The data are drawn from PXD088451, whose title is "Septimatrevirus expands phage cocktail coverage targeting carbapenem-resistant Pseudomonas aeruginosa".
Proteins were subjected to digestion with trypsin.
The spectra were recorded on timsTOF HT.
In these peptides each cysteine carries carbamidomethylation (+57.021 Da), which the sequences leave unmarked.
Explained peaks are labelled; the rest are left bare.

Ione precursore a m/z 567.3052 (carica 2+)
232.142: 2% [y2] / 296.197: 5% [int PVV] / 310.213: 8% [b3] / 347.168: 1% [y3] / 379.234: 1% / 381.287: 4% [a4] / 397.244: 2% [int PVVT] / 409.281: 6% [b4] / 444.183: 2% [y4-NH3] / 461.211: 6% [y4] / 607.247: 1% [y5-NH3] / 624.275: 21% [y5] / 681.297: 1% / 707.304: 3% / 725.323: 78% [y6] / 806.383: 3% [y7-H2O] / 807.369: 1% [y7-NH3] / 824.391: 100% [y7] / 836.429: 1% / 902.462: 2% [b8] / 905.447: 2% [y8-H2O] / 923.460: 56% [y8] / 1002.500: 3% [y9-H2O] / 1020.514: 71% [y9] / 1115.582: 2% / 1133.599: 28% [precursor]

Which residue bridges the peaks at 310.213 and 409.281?
Peak-to-peak difference 99.068; matches valine (V), residue mass 99.068.

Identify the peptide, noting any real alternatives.
  LPVVTYNDGR 99%

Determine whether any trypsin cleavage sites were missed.
No.

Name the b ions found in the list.
b3, b4 and b8.